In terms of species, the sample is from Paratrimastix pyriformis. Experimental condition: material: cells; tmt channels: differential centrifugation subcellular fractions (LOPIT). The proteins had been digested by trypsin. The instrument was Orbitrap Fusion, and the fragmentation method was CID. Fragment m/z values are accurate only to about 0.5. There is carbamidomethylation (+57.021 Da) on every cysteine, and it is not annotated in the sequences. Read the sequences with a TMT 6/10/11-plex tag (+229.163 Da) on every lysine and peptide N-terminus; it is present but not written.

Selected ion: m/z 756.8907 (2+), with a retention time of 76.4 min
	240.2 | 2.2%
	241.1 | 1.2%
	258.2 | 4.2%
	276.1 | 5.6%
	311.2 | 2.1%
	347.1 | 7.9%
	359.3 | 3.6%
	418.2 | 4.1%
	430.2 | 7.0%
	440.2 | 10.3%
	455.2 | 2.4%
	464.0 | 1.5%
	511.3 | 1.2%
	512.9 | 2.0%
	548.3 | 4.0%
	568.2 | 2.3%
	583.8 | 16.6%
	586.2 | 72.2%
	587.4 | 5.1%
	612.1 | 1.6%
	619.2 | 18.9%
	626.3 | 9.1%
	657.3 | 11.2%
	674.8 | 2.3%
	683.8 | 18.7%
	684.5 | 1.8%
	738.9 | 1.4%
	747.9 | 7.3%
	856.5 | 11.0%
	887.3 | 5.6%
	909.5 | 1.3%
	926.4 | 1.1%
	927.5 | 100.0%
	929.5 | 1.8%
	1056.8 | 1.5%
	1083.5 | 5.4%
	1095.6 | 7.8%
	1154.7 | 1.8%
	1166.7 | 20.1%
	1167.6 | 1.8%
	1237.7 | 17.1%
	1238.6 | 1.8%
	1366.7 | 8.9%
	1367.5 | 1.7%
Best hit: EAPVETAPAAAEQ (0.99)
Mods: only the fixed ones
Molecular formula: C62[13C]4H106N15[15N]O24
Monoisotopic mass: 1511.7670 Da
Mass error: -0.1 ppm
Intensity explained: 76%
Observed mass: 1511.767 Da
Specificity: one end was not made by the enzyme
Interpreted peaks: 276.1 -> y2; 347.1 -> y3; 418.2 -> y4; 586.2 -> y6; 657.3 -> y7; 887.3 -> y9; 1083.5 -> y11; 359.3 -> b1; 430.2 -> b2; 626.3 -> b4; 856.5 -> b6; 927.5 -> b7; 1095.6 -> b9; 1166.7 -> b10; 1237.7 -> b11; 1366.7 -> b12; 258.2 -> y2-H2O; 568.2 -> y6-H2O; 909.5 -> b7-H2O; 747.9 -> prec-H2O 2+; 1167.6 -> b10 M+1; 1238.6 -> b11 M+1